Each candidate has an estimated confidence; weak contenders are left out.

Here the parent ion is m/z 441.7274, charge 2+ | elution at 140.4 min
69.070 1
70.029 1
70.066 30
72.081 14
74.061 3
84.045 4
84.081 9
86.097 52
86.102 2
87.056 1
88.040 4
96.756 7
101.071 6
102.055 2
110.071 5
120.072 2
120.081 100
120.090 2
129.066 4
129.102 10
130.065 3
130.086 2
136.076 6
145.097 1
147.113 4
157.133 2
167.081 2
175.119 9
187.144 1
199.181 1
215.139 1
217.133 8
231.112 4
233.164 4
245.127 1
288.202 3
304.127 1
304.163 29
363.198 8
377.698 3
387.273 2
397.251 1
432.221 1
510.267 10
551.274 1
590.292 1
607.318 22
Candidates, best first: {"GAFPFSTR": 0.99}
Modifications: none | Molecular formula: C41H59N11O11 | Mass error: +0.8 ppm | Bond coverage: 5 of 7 | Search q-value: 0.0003 | Protein: Terpene cyclase/mutase family member (TRIADDRAFT_22852, B3RQW9) | Location: 431-438
Interpreted peaks:
70.066: immonium P
74.061: immonium T
101.071: a2
120.081: immonium F
129.066: b2
175.119: y1
217.133: internal-FP-CO
245.127: internal-FP
304.163: y5++
363.198: y3
377.698: y6++
510.267: y4
590.292: y5-NH3
607.318: y5

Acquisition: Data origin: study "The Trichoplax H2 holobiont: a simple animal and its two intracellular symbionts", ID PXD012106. The sample is from Trichoplax sp. H2. Recorded for this sample: material: whole animals. Protein digestion was performed with trypsin. The instrument was Q Exactive, and the fragmentation method was HCD.